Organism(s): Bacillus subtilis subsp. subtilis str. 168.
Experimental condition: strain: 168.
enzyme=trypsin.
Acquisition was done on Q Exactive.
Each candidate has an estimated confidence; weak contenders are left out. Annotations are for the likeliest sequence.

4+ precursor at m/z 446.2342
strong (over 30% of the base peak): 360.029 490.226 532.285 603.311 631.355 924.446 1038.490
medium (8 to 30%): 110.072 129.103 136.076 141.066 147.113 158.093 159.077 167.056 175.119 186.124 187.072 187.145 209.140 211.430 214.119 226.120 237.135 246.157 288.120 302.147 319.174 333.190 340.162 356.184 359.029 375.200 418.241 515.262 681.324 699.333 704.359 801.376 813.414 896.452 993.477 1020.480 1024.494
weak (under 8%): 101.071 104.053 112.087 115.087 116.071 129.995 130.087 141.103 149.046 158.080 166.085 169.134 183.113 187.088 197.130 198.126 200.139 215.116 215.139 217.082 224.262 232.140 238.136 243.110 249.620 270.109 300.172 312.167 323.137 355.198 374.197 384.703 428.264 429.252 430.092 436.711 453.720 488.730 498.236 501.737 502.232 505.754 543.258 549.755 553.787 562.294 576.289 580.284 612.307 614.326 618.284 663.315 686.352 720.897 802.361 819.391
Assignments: 175.119 = y1 +R, 232.140 = y2 +G, 319.174 = y3 +S, 418.241 = y4 +V, 532.285 = y5 +N, 631.355 = y6 +V, 237.135 = b2 +HV, 374.197 = b3 +H, 612.307 = b5 +HT, 699.333 = b6 +S, 924.446 = b8 +PQ, 1038.490 = b9 +N, 576.289 = b10++ +I, 158.093 = y1-NH3, 215.116 = y2-NH3, 302.147 = y3-NH3, 515.262 = y5-NH3, 614.326 = y6-NH3, 356.184 = b3-H2O, 681.324 = b6-H2O, 453.720 = b8-H2O++, 1020.480 = b9-H2O, 209.140 = a2, 896.452 = a8, 186.124 = internal-VN-CO, 198.126 = internal-PQ-CO, 214.119 = internal-VN, 226.120 = internal-PQ, 243.110 = internal-QN, 340.162 = internal-PQN, 101.071 = immonium Q, 110.072 = immonium H, 112.087 = immonium R-NH3
Possible identities:
1. HVHHTSPQNIVNVSGR (99%)
PTMs: none
Chemical formula: C75H120N28O23
Calculated mass: 1780.9081 Da
Explained intensity: 50%
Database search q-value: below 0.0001
Protein: Transcription-repair-coupling factor (mfd, P37474)
Location: 369-384
Protein's organism: Bacillus subtilis
Observed mass: 1780.908 Da